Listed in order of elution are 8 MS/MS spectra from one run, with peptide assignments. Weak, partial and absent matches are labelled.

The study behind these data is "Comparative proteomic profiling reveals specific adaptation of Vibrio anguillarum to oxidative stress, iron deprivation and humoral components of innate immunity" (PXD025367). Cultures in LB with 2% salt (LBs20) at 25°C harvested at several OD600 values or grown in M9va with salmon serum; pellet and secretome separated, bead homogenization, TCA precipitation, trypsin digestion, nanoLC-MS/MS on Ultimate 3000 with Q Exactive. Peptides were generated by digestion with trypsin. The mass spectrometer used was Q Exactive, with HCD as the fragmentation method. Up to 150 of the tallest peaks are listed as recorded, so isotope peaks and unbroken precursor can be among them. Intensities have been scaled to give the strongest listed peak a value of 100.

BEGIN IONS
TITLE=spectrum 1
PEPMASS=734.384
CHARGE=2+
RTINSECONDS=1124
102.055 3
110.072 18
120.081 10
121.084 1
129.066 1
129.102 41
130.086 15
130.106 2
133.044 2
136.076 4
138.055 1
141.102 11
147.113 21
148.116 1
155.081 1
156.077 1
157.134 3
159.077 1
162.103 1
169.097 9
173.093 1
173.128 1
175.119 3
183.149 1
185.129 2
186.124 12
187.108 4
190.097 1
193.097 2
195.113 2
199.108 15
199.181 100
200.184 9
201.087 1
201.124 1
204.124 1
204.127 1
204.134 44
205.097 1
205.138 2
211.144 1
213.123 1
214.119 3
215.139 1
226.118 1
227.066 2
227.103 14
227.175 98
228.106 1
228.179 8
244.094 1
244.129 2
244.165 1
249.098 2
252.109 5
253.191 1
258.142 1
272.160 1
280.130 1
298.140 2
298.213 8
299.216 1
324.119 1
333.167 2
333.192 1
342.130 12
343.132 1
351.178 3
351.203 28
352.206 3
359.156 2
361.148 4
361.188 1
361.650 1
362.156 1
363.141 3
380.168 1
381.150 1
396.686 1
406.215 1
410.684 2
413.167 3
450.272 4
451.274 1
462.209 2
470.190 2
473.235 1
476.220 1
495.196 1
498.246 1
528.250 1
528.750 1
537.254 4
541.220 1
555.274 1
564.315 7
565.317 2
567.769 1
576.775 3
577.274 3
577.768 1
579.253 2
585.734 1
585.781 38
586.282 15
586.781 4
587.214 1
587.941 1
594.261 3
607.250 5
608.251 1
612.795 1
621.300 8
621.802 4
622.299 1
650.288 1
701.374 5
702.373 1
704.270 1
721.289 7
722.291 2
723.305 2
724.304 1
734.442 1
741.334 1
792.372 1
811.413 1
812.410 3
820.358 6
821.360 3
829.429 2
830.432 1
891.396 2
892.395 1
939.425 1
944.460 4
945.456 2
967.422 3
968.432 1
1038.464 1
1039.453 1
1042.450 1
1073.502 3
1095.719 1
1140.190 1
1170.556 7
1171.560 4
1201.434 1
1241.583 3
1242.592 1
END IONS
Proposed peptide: LLAPEDQHNVFGK
Confidence: near certain, 99%
Next best: none
Chemical formula: C66H102N18O20; Neutral mass: 1466.753 Da
Peaks accounted for: 147.113: y1, 204.134: y2, 351.203: y3, 450.272: y4, 564.315: y5, 701.374: y6, 829.429: y7, 944.460: y8, 1073.502: y9, 537.254: y9^2, 1170.556: y10, 585.781: y10^2, 1241.583: y11, 621.300: y11^2, 227.175: b2, 298.213: b3, 129.102: y1-18, 130.086: y1-17, 186.124: y2-18, 187.108: y2-17, 333.192: y3-18, 812.410: y7-17, 528.250: y9-18^2, 576.775: y10-18^2, 199.181: a2, 141.102: internal AP-28, 157.134: internal LA-28, 169.097: internal AP, 185.129: internal LA, 199.108: internal PE-28, 205.097: internal FG, 214.119: internal NV, 227.103: internal PE, 244.094: internal DQ, 252.109: internal HN, 280.130: internal APE-18, 298.140: internal APE, 324.119: internal PED-18, 342.130: internal PED, 351.178: internal HNV, 361.188: internal NVF, 380.168: internal QHN, 381.150: internal DQH, 413.167: internal APED, 470.190: internal PEDQ, 495.196: internal DQHN, 498.246: internal HNVF, 607.250: internal PEDQH, 721.289: internal PEDQHN, 102.055: imm. E, 110.072: imm. H, 120.081: imm. F, 121.084: imm. F isotope, 130.106: y1-18 isotope, 148.116: y1 isotope, 200.184: a2 isotope, 205.138: y2 isotope, 228.106: internal PE isotope, 228.179: b2 isotope, 299.216: b3 isotope, 343.132: internal PED isotope, 352.206: y3 isotope, 451.274: y4 isotope, 528.750: y9-18^2 isotope, 565.317: y5 isotope, 577.274: y10-18^2 isotope, 586.282: y10^2 isotope, 586.781: y10^2 2nd isotope, 608.251: internal PEDQH isotope, 621.802: y11^2 isotope, 622.299: y11^2 2nd isotope, 702.373: y6 isotope, 722.291: internal PEDQHN isotope, 830.432: y7 isotope, 945.456: y8 isotope, 1171.560: y10 isotope, 1242.592: y11 isotope

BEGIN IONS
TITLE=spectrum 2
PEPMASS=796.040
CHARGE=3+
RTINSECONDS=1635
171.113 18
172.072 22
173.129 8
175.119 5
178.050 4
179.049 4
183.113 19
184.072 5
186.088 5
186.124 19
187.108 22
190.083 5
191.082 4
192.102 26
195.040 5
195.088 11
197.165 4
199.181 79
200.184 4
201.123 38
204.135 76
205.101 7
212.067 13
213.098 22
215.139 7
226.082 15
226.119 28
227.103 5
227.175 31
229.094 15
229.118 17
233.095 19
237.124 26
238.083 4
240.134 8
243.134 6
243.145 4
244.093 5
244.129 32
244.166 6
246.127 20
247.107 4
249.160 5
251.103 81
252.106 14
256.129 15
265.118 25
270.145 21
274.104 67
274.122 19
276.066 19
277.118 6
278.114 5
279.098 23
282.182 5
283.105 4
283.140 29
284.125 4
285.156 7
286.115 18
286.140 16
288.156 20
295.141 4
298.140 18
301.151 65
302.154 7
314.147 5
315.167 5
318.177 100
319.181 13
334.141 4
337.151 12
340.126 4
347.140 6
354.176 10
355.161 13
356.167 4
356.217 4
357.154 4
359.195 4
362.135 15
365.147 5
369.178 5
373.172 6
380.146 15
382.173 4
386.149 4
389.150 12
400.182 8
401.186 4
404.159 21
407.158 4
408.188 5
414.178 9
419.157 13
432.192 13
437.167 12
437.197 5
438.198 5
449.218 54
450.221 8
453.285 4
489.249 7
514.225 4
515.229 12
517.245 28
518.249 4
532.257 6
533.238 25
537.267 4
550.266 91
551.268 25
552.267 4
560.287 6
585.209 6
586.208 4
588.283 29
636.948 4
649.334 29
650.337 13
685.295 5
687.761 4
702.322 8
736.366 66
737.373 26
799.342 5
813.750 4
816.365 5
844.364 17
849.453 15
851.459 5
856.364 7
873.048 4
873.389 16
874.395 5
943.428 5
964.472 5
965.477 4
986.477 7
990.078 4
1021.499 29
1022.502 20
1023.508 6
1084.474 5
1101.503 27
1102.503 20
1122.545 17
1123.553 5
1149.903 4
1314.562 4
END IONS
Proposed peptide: KDC(+57.02)LANNGLDYTGDLSVTMNGK
Confidence: near certain, 99%
Next best: none
Chemical formula: C98H160N28O37S2; Neutral mass: 2385.098 Da
Peaks accounted for: 204.135: y2, 318.177: y3, 449.218: y4, 550.266: y5, 649.334: y6, 736.366: y7, 849.453: y8, 964.472: y9, 1021.499: y10, 1122.545: y11, 244.129: b2, 404.159: b3, 517.245: b4, 588.283: b5, 702.322: b6, 816.365: b7, 873.389: b8, 437.197: b8^2, 986.477: b9, 1101.503: b10, 186.124: y2-18, 187.108: y2-17, 301.151: y3-17, 432.192: y4-17, 532.257: y5-18, 533.238: y5-17, 226.119: b2-18, 227.103: b2-17, 386.149: b3-18, 685.295: b6-17, 799.342: b7-17, 856.364: b8-17, 1084.474: b10-17, 489.249: a4, 560.287: a5, 171.113: internal GL, 172.072: internal NG, 173.129: internal LS-28, 183.113: internal LS-18, 186.088: internal AN, 201.123: internal LS, 205.101: internal TM-28, 229.094: internal NN, 229.118: internal LD, 233.095: internal TM, 237.124: internal YT-28, 246.127: internal C(+57.02)L-28, 247.107: internal YT-18, 251.103: internal DY-28, 265.118: internal YT, 270.145: internal SVT-18, 274.104: internal TGD, 274.122: internal C(+57.02)L, 276.066: internal DC(+57.02), 279.098: internal DY, 285.156: internal NGL, 286.115: internal NNG, 286.140: internal GLD, 288.156: internal SVT, 347.140: internal TMN, 357.154: internal ANNG, 362.135: internal DYT-18, 373.172: internal GDLS, 380.146: internal DYT, 389.150: internal DC(+57.02)L, 400.182: internal NGLD, 437.167: internal DYTG, 252.106: internal DY-28 isotope, 302.154: y3-17 isotope, 319.181: y3 isotope, 401.186: internal NGLD isotope, 450.221: y4 isotope, 518.249: b4 isotope, 551.268: y5 isotope, 552.267: y5 2nd isotope, 650.337: y6 isotope, 737.373: y7 isotope, 874.395: b8 isotope, 965.477: y9 isotope, 1022.502: y10 isotope, 1023.508: y10 2nd isotope, 1102.503: b10 isotope, 1123.553: y11 isotope

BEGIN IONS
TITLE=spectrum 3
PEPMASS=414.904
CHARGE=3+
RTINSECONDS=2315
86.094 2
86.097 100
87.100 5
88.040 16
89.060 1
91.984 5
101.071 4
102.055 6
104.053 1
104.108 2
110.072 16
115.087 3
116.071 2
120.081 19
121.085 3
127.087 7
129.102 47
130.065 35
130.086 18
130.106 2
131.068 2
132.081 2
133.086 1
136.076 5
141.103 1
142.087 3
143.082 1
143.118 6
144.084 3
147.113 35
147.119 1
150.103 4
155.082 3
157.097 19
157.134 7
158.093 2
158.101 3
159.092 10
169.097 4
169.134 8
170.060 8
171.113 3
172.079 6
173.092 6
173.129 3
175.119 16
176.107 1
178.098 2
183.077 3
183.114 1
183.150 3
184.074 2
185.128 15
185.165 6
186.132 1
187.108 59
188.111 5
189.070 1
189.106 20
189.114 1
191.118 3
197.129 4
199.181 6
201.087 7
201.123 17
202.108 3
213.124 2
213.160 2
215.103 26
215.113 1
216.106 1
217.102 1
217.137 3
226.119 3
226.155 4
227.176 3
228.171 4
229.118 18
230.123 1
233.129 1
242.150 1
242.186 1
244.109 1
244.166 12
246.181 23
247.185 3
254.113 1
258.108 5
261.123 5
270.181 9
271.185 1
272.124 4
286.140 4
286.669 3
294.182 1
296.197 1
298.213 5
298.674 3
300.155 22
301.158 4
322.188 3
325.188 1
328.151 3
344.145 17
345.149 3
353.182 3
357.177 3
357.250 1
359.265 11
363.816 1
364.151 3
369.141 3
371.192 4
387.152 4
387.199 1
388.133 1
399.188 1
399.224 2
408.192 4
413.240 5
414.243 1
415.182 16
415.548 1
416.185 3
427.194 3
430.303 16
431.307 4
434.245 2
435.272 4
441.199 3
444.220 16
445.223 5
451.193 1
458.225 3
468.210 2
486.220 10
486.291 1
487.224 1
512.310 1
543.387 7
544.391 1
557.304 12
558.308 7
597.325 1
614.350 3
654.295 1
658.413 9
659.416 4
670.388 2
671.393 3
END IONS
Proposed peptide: DVEAAVDLALVK
Confidence: near certain, 99%
Next best: none
Chemical formula: C55H95N13O19; Neutral mass: 1241.690 Da
Peaks accounted for: 147.113: y1, 246.181: y2, 359.265: y3, 430.303: y4, 543.387: y5, 658.413: y6, 215.103: b2, 344.145: b3, 486.220: b5, 129.102: y1-18, 130.086: y1-17, 228.171: y2-18, 468.210: b5-18, 88.040: a1, 187.108: a2, 458.225: a5, 242.150: internal AAV, 254.113: internal EAA-18, 272.124: internal EAA, 286.140: internal AVD, 298.213: internal LAL, 300.155: internal VEA, 357.177: internal AAVD, 371.192: internal VEAA, 399.224: internal AVDL, 413.240: internal DLAL, 86.097: imm. L/I, 102.055: imm. E, 87.100: imm. L/I isotope, 130.106: y1-18 isotope, 188.111: a2 isotope, 189.114: a2 2nd isotope, 216.106: b2 isotope, 247.185: y2 isotope, 301.158: internal VEA isotope, 345.149: b3 isotope, 414.243: internal DLAL isotope, 431.307: y4 isotope, 487.224: b5 isotope, 544.391: y5 isotope, 659.416: y6 isotope

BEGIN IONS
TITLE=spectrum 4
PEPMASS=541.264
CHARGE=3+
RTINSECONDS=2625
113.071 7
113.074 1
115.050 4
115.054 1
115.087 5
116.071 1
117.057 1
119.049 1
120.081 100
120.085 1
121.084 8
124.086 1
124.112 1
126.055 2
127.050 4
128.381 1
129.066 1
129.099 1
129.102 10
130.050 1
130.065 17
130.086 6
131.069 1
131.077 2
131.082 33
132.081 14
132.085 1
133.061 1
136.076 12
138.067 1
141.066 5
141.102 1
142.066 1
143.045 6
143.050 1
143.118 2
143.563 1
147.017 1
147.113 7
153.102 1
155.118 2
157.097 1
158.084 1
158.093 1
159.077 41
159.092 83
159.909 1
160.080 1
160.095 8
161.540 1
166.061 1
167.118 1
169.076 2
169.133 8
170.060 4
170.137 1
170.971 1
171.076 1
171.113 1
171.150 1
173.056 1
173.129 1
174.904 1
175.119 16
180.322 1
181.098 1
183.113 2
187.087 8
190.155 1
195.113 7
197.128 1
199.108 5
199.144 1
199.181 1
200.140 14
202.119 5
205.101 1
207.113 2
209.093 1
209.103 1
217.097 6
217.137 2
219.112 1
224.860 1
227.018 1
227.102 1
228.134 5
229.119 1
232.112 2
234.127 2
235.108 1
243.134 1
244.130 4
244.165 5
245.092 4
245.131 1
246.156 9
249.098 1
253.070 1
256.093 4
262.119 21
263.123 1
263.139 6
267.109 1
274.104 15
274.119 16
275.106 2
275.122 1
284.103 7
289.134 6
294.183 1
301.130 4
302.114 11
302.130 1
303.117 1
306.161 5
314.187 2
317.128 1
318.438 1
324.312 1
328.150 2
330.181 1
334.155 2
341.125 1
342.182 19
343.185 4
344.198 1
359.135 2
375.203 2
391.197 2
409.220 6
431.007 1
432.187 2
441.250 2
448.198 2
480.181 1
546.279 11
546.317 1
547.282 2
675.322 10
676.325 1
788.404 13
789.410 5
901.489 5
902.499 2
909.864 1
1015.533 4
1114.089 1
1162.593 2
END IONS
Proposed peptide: TGDWFNILEHYAR
Confidence: near certain, 99%
Next best: none
Chemical formula: C75H104N20O21; Neutral mass: 1620.770 Da
Peaks accounted for: 175.119: y1, 246.156: y2, 409.220: y3, 546.279: y4, 675.322: y5, 788.404: y6, 901.489: y7, 1015.533: y8, 1162.593: y9, 159.077: b2, 274.104: b3, 158.093: y1-17, 141.066: b2-18, 256.093: b3-18, 131.082: a2, 173.056: internal GD, 200.140: internal NI-28, 207.113: internal YA-28, 228.134: internal NI, 235.108: internal YA, 243.134: internal LE, 249.098: internal EH-18, 262.119: internal FN, 267.109: internal EH, 274.119: internal DW-28, 301.130: internal HY, 302.114: internal DW, 306.161: internal WF-28, 334.155: internal WF, 359.135: internal GDW, 375.203: internal FNI, 448.198: internal WFN, 120.081: imm. F, 136.076: imm. Y, 159.092: imm. W, 121.084: imm. F isotope, 132.085: a2 isotope, 160.080: b2 isotope, 160.095: imm. W isotope, 263.123: internal FN isotope, 275.106: b3 isotope, 275.122: internal DW-28 isotope, 302.130: internal HY isotope, 303.117: internal DW isotope, 547.282: y4 isotope, 676.325: y5 isotope, 789.410: y6 isotope, 902.499: y7 isotope

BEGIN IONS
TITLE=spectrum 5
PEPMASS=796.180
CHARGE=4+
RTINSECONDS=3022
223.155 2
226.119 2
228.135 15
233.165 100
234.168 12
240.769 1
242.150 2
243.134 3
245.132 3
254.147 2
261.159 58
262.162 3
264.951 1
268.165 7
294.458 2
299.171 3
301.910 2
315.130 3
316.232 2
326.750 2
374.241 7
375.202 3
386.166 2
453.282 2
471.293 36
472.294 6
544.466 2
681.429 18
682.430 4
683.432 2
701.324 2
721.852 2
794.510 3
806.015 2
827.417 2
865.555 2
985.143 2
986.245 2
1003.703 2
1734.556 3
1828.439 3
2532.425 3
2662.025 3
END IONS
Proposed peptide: LFLNAEATAAYHFNNEHIFIAIPLPLGGK
Confidence: toss-up, 60%
Next best: none of these (toss-up, 40%)
Neutral mass: 3180.691 Da
Peaks accounted for: 471.293: y5, 681.429: y7, 794.510: y8, 865.555: y9, 261.159: b2, 374.241: b3, 233.165: a2, 228.135: internal LN, 268.165: internal PLG, 299.171: internal LNA, 315.130: internal NAE, 375.202: internal FLN, 386.166: internal NAEA, 234.168: a2 isotope, 262.162: b2 isotope, 472.294: y5 isotope, 682.430: y7 isotope, 683.432: y7 2nd isotope

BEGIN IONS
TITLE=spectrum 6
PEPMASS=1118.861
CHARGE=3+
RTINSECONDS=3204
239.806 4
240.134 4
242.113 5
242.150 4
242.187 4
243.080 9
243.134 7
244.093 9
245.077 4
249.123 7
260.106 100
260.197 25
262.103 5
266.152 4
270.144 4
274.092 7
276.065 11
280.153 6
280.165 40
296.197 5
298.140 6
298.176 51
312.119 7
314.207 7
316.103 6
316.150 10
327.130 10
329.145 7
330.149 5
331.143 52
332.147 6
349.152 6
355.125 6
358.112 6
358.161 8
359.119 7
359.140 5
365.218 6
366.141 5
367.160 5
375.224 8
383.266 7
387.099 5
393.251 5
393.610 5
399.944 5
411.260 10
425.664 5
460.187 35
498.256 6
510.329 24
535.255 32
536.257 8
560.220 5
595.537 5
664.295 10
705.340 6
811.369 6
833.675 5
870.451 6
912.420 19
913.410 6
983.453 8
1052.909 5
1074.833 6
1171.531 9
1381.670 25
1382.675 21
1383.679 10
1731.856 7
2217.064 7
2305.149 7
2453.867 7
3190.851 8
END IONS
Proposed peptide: MQAEPVTLVSDIEDQDTTPLSTATFEC(+57.02)DIK
Confidence: very likely, 90%
Next best: none
Chemical formula: C142H228N34O55S2; Neutral mass: 3353.561 Da
Peaks accounted for: 260.197: y2, 375.224: y3, 535.255: y4, 664.295: y5, 811.369: y6, 912.420: y7, 983.453: y8, 1171.531: y10, 1381.670: y12, 260.106: b2, 331.143: b3, 460.187: b4, 242.187: y2-18, 243.080: b2-17, 243.134: internal IE, 244.093: internal DQ, 245.077: internal ED, 249.123: internal TF, 276.065: internal C(+57.02)D, 280.165: internal PVT-18, 296.197: internal VTL-18, 298.140: internal AEP, 298.176: internal PVT, 314.207: internal VTL, 316.150: internal SDI, 329.145: internal QAE, 358.161: internal DIE, 359.119: internal DQD, 411.260: internal PVTL, 510.329: internal PVTLV, 332.147: b3 isotope, 536.257: y4 isotope, 1382.675: y12 isotope, 1383.679: y12 2nd isotope

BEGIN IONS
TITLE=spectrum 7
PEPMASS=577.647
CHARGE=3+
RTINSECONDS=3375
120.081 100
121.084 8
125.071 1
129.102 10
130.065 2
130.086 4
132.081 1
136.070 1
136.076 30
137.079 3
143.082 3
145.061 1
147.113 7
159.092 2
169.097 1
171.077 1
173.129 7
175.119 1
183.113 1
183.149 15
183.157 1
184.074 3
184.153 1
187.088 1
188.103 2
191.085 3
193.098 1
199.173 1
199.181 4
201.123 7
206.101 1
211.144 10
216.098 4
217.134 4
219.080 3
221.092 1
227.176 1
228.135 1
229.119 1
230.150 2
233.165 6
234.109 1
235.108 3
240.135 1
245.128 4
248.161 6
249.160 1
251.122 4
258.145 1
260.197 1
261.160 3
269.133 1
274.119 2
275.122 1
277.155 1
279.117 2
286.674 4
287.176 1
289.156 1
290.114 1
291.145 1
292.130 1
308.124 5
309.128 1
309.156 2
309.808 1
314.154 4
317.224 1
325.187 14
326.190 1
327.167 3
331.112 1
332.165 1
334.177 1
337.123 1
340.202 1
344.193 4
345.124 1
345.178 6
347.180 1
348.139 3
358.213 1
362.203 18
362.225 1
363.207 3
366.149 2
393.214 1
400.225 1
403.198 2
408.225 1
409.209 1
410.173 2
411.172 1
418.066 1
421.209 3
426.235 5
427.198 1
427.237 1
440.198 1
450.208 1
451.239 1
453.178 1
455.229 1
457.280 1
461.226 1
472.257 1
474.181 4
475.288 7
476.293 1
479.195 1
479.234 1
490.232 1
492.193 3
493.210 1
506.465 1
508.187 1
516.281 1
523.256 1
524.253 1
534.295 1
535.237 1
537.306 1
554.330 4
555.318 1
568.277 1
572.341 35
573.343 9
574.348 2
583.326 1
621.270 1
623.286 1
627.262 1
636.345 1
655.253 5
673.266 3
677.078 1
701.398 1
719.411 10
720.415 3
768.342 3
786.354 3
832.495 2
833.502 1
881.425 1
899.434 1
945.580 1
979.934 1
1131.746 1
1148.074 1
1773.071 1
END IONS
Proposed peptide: ISMFSGYLLFPINTK
Confidence: near certain, 99%
Next best: none
Chemical formula: C83H127N17O21S; Neutral mass: 1729.919 Da
Peaks accounted for: 147.113: y1, 248.161: y2, 362.203: y3, 475.288: y4, 572.341: y5, 286.674: y5^2, 719.411: y6, 832.495: y7, 945.580: y8, 201.123: b2, 332.165: b3, 479.234: b4, 623.286: b6, 786.354: b7, 899.434: b8, 129.102: y1-18, 130.086: y1-17, 230.150: y2-18, 344.193: y3-18, 345.178: y3-17, 457.280: y4-18, 554.330: y5-18, 555.318: y5-17, 701.398: y6-18, 183.113: b2-18, 314.154: b3-18, 461.226: b4-18, 768.342: b7-18, 881.425: b8-18, 173.129: a2, 451.239: a4, 145.061: internal SG, 183.149: internal PI-28, 188.103: internal NT-28, 191.085: internal SM-28, 193.098: internal GY-28, 199.181: internal LL-28, 211.144: internal PI, 216.098: internal NT, 217.134: internal FP-28, 219.080: internal SM, 221.092: internal GY, 227.176: internal LL, 228.135: internal IN, 233.165: internal LF-28, 235.108: internal FS, 245.128: internal FP, 249.160: internal YL-28, 251.122: internal MF-28, 261.160: internal LF, 274.119: internal FSG-18, 277.155: internal YL, 279.117: internal MF, 290.114: internal SGY-18, 292.130: internal FSG, 308.124: internal SGY, 325.187: internal PIN, 334.177: internal GYL, 348.139: internal SMF-18, 358.213: internal LFP, 366.149: internal SMF, 421.209: internal SGYL, 426.235: internal PINT, 453.178: internal SMFS, 472.257: internal FPIN, 537.306: internal YLLF, 120.081: imm. F, 136.076: imm. Y, 121.084: imm. F isotope, 137.079: imm. Y isotope, 184.153: internal PI-28 isotope, 275.122: internal FSG-18 isotope, 287.176: y5^2 isotope, 309.128: internal SGY isotope, 326.190: internal PIN isotope, 363.207: y3 isotope, 427.237: internal PINT isotope, 476.293: y4 isotope, 573.343: y5 isotope, 574.348: y5 2nd isotope, 720.415: y6 isotope, 833.502: y7 isotope

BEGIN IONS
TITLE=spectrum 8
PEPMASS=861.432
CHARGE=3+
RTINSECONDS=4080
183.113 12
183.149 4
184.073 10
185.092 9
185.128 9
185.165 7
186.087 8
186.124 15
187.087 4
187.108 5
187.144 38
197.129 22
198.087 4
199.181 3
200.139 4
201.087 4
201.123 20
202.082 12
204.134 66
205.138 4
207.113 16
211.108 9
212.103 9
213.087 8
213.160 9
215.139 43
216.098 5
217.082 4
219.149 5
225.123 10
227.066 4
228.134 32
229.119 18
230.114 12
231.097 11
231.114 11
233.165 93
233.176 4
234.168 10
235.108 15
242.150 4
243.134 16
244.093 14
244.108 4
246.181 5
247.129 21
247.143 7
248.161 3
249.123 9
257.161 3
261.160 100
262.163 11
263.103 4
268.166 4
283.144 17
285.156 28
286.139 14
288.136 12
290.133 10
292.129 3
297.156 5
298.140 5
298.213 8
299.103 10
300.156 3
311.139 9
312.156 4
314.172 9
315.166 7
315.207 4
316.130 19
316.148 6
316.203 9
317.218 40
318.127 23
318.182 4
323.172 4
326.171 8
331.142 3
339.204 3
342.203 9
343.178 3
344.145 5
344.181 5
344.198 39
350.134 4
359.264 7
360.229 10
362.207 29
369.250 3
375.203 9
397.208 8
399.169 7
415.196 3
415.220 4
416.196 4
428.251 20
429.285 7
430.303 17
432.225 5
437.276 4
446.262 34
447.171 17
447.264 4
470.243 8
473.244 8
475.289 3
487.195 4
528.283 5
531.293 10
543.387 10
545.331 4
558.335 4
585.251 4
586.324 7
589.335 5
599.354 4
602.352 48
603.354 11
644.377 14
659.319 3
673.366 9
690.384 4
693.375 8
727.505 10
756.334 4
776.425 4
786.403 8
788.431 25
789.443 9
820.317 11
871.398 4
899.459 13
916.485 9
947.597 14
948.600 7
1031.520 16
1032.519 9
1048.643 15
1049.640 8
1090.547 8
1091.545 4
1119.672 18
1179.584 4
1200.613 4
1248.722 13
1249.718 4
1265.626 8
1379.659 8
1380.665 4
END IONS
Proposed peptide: IFVQGVMWEINSFDQWGVELGK
Confidence: near certain, 99%
Next best: none
Chemical formula: C121H176N28O33S; Neutral mass: 2581.274 Da
Peaks accounted for: 204.134: y2, 317.218: y3, 446.262: y4, 545.331: y5, 602.352: y6, 788.431: y7, 916.485: y8, 1031.520: y9, 1265.626: y11, 1379.659: y12, 261.160: b2, 360.229: b3, 644.377: b6, 1090.547: b9, 186.124: y2-18, 187.108: y2-17, 428.251: y4-18, 899.459: y8-17, 528.283: b5-17, 233.165: a2, 285.156: internal VQG, 286.139: internal GVE, 288.136: internal GVM, 297.156: internal INS-18, 300.156: internal ELG, 315.166: internal INS, 342.203: internal VEL, 343.178: internal WGV, 350.134: internal SFD, 375.203: internal FVQ, 416.196: internal QGVM, 432.225: internal FVQG, 447.171: internal MWE, 487.195: internal DQWG, 205.138: y2 isotope, 234.168: a2 isotope, 262.163: b2 isotope, 447.264: y4 isotope, 603.354: y6 isotope, 1032.519: y9 isotope, 1091.545: b9 isotope, 1380.665: y12 isotope